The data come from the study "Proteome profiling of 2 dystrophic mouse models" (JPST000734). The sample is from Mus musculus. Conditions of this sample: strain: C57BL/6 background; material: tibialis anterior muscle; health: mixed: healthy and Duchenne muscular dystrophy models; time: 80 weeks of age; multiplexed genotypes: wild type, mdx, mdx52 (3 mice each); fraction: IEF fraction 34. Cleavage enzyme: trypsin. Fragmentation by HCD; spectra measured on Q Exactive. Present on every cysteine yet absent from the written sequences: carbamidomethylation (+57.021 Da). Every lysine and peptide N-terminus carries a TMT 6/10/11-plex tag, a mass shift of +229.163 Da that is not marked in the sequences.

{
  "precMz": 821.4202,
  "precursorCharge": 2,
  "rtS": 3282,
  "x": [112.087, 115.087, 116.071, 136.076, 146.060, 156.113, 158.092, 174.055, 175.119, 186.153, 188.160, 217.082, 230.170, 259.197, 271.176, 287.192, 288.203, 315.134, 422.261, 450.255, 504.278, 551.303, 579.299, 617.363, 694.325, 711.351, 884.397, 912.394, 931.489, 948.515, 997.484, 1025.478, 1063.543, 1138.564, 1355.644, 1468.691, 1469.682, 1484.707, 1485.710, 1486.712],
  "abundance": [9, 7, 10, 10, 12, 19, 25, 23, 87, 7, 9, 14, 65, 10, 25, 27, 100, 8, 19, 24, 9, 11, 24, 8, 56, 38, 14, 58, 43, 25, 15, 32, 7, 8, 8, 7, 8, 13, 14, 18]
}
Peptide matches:
- GYEDW(+31.99)LLSEIR 90%
Error: +0.6 ppm
Explained intensity: 79%
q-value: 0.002
Protein: Alpha-actinin-3 (Actn3, O88990)
Protein positions: 390-400
Order not fixed by the main ion series: S8-E9
Marked peaks: 288.203 [y2]; 175.119 [y1]; 230.170 [cleaved tag]; 912.394 [b5]; 694.325 [b4]; 931.489 [y7-NH3]; 1025.478 [b6]; 287.192 [b1]; 158.092 [y1-NH3]; 271.176 [y2-NH3]; 948.515 [y7]; 579.299 [b3]; 450.255 [b2]; 422.261 [a2]; 997.484 [a6]; 217.082 [internal SE]; 884.397 [a5]; 551.303 [a3]; 136.076 [imm(Y)]; 259.197 [a1]; 504.278 [y4]; 112.087 [imm(R-NH3)]; 1138.564 [b7]; 617.363 [y5]; 1355.644 [y10]; 1063.543 [y8]